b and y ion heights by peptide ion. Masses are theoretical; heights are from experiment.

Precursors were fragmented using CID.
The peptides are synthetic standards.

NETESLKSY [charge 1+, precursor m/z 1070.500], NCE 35
345.140 40 b3
397.208 190 y3
474.183 90 b4
510.292 120 y4
561.215 100 b5
597.324 160 y5
674.299 320 b6
726.367 70 y6
802.394 120 b7
827.415 250 y7
889.426 999 b8
956.457 40 y8

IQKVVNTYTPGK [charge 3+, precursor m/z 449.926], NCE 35
147.113 11 y1
201.621 11 y4 2+
204.134 11 y2
242.150 181 b2
283.153 32 y5 2+
284.694 32 b5 2+
301.187 117 y3
333.676 96 y6 2+
341.716 32 b6 2+
390.698 21 y7 2+
392.240 32 b7 2+
402.235 276 y4
440.232 64 y8 2+
469.313 42 b4
473.771 21 b8 2+
524.295 32 b9 2+
553.814 999 y10 2+
565.298 244 y5
568.382 53 b5
572.822 11 b10 2+
601.332 42 b11 2+
617.843 595 y11 2+
666.346 149 y6
682.425 32 b6
780.389 64 y7
783.472 21 b7
879.457 11 y8
978.525 11 y9

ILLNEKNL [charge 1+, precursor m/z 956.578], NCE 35
340.259 60 b3
374.240 160 y3
454.302 70 b4
503.282 110 y4
583.345 480 b5
617.325 260 y5
711.440 599 b6
730.409 430 y6
825.483 999 b7
843.493 110 y7

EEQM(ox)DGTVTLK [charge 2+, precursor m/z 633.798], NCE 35
260.197 216 y2
361.245 999 y3
460.313 324 y4
504.755 621 y9 2+
561.361 108 y5
569.276 27 y10 2+
618.382 405 y6
733.409 459 y7
880.444 351 y8
906.351 81 b8
1008.503 81 y9
1120.483 27 b10

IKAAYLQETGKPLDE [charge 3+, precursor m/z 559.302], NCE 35
242.186 160 b2
263.087 100 y2
313.223 20 b3
330.708 30 b6 2+
380.198 290 y7 2+
384.261 100 b4
394.737 320 b7 2+
444.719 60 y8 2+
459.258 240 b8 2+
473.224 280 y4
508.748 150 y9 2+
509.782 380 b9 2+
538.293 180 b10 2+
547.324 599 b5
601.319 70 y5
602.340 340 b11 2+
646.822 110 y11 2+
650.867 10 b12 2+
658.341 719 y6
660.408 310 b6
682.341 30 y12 2+
707.409 509 b13 2+
717.859 140 y13 2+
759.388 410 y7
764.922 999 b14 2+
781.907 40 y14 2+
788.466 200 b7
888.431 330 y8
917.509 100 b8
1018.557 10 b9

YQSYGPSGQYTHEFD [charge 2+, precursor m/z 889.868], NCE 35
292.129 250 b2
379.161 60 b3
410.156 30 y3
542.225 20 b4
547.215 130 y4
590.749 80 y10 2+
599.246 60 b5
619.260 60 y11 2+
648.262 230 y5
685.294 30 b12 2+
700.791 190 y12 2+
744.307 320 y13 2+
749.815 490 b13 2+
783.331 80 b7
808.337 190 y14 2+
811.326 410 y6
823.350 649 b14 2+
840.352 190 b8
939.384 50 y7
968.411 120 b9
996.406 230 y8
1083.438 30 y9
1131.474 90 b10
1180.491 709 y10
1232.522 70 b11
1237.512 999 y11
1369.581 100 b12
1400.575 420 y12
1487.607 789 y13
1498.623 40 b13

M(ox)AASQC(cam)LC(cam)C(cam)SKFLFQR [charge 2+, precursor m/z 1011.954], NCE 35
450.246 285 y3
543.282 143 y8 2+
563.330 428 y4
665.238 285 b6
710.398 999 y5
759.854 285 y11 2+
787.335 143 b13 2+
823.884 428 y12 2+
838.493 285 y6
860.869 143 b14 2+
867.400 856 y13 2+
902.918 571 y14 2+
924.899 143 b15 2+
925.525 571 y7
938.353 428 b8
1085.556 428 y8
1245.587 714 y9
1358.671 428 y10
1460.579 285 b12
1518.701 571 y11
1573.663 285 b13

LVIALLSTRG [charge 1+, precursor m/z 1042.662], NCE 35
326.244 40 b3
397.281 220 b4
420.220 30 y4
510.365 320 b5
533.304 30 y5
623.449 150 b6
646.388 50 y6
710.481 40 b7
717.425 40 y7
811.529 20 b8
830.509 30 y8
929.578 20 y9
967.630 999 b9

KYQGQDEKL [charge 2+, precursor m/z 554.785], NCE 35
260.197 100 y2
292.166 90 b2
389.239 529 y3
409.206 20 y7 2+
420.224 120 b3
425.190 20 b7 2+
477.246 50 b4
489.238 280 b8 2+
490.738 90 y8 2+
504.266 50 y4
605.304 90 b5
689.346 180 y6
720.331 999 b6
817.405 100 y7
849.374 529 b7
977.469 100 b8
980.468 320 y8

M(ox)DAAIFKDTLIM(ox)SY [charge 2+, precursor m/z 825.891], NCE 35
263.070 10 b2
269.113 20 y2
334.107 20 b3
397.199 10 b7 2+
405.144 20 b4
416.149 240 y3
454.713 20 b8 2+
505.237 10 b9 2+
518.228 70 b5
529.233 120 y4
561.779 30 b10 2+
567.281 20 y9 2+
618.321 70 b11 2+
623.823 30 y10 2+
642.317 70 y5
659.342 110 y11 2+
665.296 150 b6
691.838 330 b12 2+
735.354 999 b13 2+
743.364 150 y6
752.374 70 y13 2+
793.391 280 b7
858.391 40 y7
908.418 60 b8
986.486 130 y8
1009.466 130 b9
1122.550 330 b10
1133.555 180 y9
1235.634 779 b11
1382.669 60 b12
1469.701 10 b13

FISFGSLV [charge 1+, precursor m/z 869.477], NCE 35
348.192 29 b3
375.224 14 y4
495.260 14 b4
522.292 304 y5
552.282 58 b5
609.324 348 y6
639.314 333 b6
722.408 72 y7
752.398 999 b7

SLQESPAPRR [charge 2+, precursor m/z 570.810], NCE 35
175.119 160 y1
201.123 70 b2
298.685 80 y5 2+
329.182 110 b3
331.220 20 y2
342.201 999 y6 2+
406.722 80 y7 2+
428.273 190 y3
458.225 160 b4
470.752 210 y8 2+
499.310 80 y4
527.294 240 y9 2+
545.257 100 b5
596.363 380 y5
642.309 20 b6
683.395 330 y6
713.346 50 b7
810.399 80 b8
812.437 140 y7
940.496 30 y8
966.500 310 b9

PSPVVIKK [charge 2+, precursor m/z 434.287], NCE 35
147.113 60 y1
185.092 330 b2
275.208 30 y2
342.244 509 y6 2+
381.213 40 b4
385.760 100 y7 2+
388.292 40 y3
480.282 50 b5
487.360 70 y4
586.429 50 y5
593.366 80 b6
683.481 999 y6
721.461 80 b7
770.513 90 y7

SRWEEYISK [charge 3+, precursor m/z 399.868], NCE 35
147.113 180 y1
174.118 60 y3 2+
215.614 80 b3 2+
234.145 370 y2
244.140 260 b2
255.650 410 y4 2+
280.135 350 b4 2+
320.171 80 y5 2+
344.656 889 b5 2+
347.229 799 y3
384.692 110 y6 2+
426.188 400 b6 2+
430.220 180 b3
477.732 210 y7 2+
482.730 220 b7 2+
510.292 999 y4
526.246 100 b8 2+
555.783 40 y8 2+
559.262 280 b4
639.335 250 y5
688.305 300 b5
851.368 80 b6